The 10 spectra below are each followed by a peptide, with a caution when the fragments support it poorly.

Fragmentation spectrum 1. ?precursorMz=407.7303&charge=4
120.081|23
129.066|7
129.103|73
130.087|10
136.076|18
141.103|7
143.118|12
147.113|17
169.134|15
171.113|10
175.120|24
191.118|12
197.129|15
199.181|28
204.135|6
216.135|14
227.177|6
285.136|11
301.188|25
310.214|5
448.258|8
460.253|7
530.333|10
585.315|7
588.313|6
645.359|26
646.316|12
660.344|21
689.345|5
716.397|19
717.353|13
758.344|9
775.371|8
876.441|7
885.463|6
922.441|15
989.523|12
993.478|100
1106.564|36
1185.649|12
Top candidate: AGVSKPVLYQHFPGK
Confidence: 99%
Elemental formula: C77H118N20O19
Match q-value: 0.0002
Organism: Streptomyces rimosus
Measured neutral mass: 1626.892 Da
Peak identities:
- 129.103: y1-H2O
- 301.188: y3
- 120.081: F immonium
- 136.076: Y immonium
- 147.113: y1
- 1185.649: y10
- 989.523: y8
- 130.087: y1-NH3
- 448.258: y4
- 585.315: y5
- 876.441: y7
- 129.066: b2
- 204.135: y2
- 310.214: PVL internal

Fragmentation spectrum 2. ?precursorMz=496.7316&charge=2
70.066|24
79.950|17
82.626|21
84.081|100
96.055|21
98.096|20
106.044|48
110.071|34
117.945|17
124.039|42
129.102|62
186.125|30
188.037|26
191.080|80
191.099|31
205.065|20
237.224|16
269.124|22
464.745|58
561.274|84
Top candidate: GM[Oxidation]QVGSGGQR
Confidence: 60%
Other possibilities: something unlisted, 40%
Measured neutral mass: 991.449 Da
Peak identities:
- 561.274: y6
- 269.124: b3-CH4SO
- 205.065: b2

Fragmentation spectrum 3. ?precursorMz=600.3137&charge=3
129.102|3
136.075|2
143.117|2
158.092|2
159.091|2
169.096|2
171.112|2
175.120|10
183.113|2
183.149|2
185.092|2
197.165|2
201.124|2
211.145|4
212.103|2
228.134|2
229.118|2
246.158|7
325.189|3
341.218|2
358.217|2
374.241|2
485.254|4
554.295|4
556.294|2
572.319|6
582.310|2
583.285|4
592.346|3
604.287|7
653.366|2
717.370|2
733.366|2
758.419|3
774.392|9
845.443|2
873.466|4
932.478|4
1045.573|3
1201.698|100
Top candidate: AAPNLTQVMVGLGWDAR
Confidence: 90%
Elemental formula: C79H127N23O23S
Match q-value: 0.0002
Organism: Streptomyces rimosus
Measured neutral mass: 1797.919 Da
Peak identities:
- 175.120: y1
- 774.392: y7
- 604.287: y5
- 246.158: y2
- 873.466: y8
- 159.091: W immonium
- 158.092: y1-NH3
- 717.370: y6

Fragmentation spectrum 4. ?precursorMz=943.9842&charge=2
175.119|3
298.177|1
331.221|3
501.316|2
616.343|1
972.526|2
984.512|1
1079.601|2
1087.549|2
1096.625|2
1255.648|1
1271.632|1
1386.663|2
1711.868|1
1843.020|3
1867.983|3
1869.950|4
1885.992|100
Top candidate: RFELEVEGPVDDAALAR
Confidence: 90%
Elemental formula: C82H131N23O28
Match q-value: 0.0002
Organism: Streptomyces rimosus
Measured neutral mass: 1885.954 Da
Peak identities:
- 175.119: y1
- 501.316: y5
- 1386.663: b12
- 616.343: y6
- 1271.632: b11
- 984.512: y10

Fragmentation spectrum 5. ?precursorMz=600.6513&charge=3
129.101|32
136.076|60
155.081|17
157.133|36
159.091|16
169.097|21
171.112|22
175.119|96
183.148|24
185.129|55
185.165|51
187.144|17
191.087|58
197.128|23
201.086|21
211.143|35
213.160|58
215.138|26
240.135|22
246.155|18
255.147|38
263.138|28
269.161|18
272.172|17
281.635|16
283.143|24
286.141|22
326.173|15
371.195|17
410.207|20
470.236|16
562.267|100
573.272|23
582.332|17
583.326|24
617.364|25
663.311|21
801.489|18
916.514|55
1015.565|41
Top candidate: VIVYFYPAALTPGC[Carbamidomethyl]TK
Confidence: 60%
Other possibilities: something unlisted, 40%
Measured neutral mass: 1798.932 Da
Peak identities:
- 562.267: y5
- 136.076: Y immonium
- 213.160: b2
- 185.165: a2
- 129.101: y1-H2O
- 573.272: VYFY internal
- 240.135: PAA internal
- 663.311: y6
- 410.207: VYF internal
- 281.635: y5^2

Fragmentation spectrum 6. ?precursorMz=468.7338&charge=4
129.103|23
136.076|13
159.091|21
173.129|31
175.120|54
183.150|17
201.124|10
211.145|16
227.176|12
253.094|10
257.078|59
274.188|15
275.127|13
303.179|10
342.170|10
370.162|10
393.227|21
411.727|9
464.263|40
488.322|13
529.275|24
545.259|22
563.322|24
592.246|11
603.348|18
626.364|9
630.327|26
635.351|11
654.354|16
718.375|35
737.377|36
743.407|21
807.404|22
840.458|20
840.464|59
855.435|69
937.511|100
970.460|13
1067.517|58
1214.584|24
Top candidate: SKEEAIFPDHDDTLVR
Confidence: 99%
Elemental formula: C81H126N22O29
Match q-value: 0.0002
Organism: Streptomyces rimosus
Measured neutral mass: 1870.906 Da
Peak identities:
- 855.435: y7
- 1067.517: y9
- 175.120: y1
- 718.375: y6
- 1214.584: y10
- 545.259: b5
- 603.348: y5
- 274.188: y2
- 488.322: y4
- 970.460: y8

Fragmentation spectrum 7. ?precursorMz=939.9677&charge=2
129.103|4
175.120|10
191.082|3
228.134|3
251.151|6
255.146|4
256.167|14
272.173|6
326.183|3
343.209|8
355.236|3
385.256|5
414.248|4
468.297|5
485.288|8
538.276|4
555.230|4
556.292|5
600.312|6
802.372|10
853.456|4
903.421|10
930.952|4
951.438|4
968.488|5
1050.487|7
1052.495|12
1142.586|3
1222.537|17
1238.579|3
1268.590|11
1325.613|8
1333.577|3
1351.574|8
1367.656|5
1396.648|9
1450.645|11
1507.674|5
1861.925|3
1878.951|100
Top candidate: AALVQASWTGDTESMIAK
Confidence: 90%
Elemental formula: C81H131N21O28S
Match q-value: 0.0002
Organism: Streptomyces rimosus
Measured neutral mass: 1877.921 Da
Peak identities:
- 256.167: b3
- 1052.495: y10
- 1396.648: y13
- 1325.613: y12
- 968.488: b10-NH3
- 1507.674: y14-NH3
- 129.103: y1-H2O
- 355.236: b4
- 1238.579: y11

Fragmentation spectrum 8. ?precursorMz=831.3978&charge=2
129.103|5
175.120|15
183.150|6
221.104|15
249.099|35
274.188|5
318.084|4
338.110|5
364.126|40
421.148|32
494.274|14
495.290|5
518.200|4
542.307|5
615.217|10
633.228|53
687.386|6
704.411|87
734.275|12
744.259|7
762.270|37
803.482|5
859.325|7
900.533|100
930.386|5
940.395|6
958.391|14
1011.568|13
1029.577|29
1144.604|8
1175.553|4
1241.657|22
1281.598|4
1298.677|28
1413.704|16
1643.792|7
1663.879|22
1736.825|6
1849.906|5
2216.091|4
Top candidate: [Gln->pyro-Glu]-QHDGPDEPVPIGYVR
Confidence: 99%
Elemental formula: C74H108N20O24
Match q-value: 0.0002
Organism: Streptomyces rimosus
Measured neutral mass: 1660.781 Da
Peak identities:
- 900.533: y8
- 704.411: y6
- 633.228: b6
- 364.126: b3
- 762.270: b7
- 249.099: b2
- 421.148: b4
- 1029.577: y9
- 1298.677: y12
- 1241.657: y11
- 1413.704: y13
- 221.104: a2
- 175.120: y1
- 958.391: b9
- 494.274: y4
- 1011.568: y9-H2O
- 734.275: a7
- 615.217: b6-H2O
- 1144.604: y10
- 744.259: b7-H2O
- 859.325: b8
- 687.386: y6-NH3
- 274.188: y2
- 803.482: y7
- 518.200: b5

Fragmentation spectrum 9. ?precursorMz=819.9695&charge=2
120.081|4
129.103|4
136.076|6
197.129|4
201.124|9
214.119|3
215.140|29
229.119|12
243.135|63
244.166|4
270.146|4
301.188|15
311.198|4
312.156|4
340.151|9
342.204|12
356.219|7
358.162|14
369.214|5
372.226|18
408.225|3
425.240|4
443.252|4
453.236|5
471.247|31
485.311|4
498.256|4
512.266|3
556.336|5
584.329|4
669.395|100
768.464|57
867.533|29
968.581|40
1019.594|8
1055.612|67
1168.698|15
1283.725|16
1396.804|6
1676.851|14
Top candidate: LELDLSTVVPSIAGPK
Confidence: 99%
Elemental formula: C74H127N17O24
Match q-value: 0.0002
Organism: Streptomyces rimosus
Measured neutral mass: 1637.924 Da
Peak identities:
- 669.395: y7
- 1055.612: y11
- 243.135: b2
- 768.464: y8
- 968.581: y10
- 471.247: b4
- 215.140: a2
- 867.533: y9
- 372.226: y4
- 1283.725: y13
- 1168.698: y12
- 301.188: y3
- 358.162: ELD internal
- 229.119: LD internal
- 342.204: LDL internal
- 340.151: ELD-H2O internal
- 201.124: LS internal
- 356.219: b3
- 1396.804: y14
- 556.336: a5
- 453.236: b4-H2O
- 369.214: PSIA internal
- 584.329: b5
- 197.129: VP internal
- 485.311: y5
- 443.252: a4
- 244.166: y2
- 129.103: y1-H2O

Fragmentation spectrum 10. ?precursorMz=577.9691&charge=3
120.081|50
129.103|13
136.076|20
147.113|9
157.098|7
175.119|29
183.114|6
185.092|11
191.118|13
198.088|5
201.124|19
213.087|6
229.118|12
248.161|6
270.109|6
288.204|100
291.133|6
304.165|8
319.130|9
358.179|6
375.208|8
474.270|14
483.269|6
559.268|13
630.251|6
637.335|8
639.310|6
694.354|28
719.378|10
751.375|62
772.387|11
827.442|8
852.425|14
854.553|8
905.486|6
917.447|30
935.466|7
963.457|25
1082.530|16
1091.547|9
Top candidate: EVLGELGTSHAYVTAGK
Confidence: 60%
Other possibilities: something unlisted, 40%
Measured neutral mass: 1730.885 Da
Peak identities:
- 136.076: Y immonium
- 201.124: a2
- 129.103: y1-H2O
- 229.118: b2
- 1091.547: y11
- 147.113: y1

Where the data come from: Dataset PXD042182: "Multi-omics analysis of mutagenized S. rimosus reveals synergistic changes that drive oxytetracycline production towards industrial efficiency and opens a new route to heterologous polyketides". Species: Streptomyces rimosus subsp. rimosus. Digestion protease: trypsin. Spectra from Q Exactive HF. Multiply charged fragments may be listed at their singly charged m/z, since the data were charge-deconvoluted.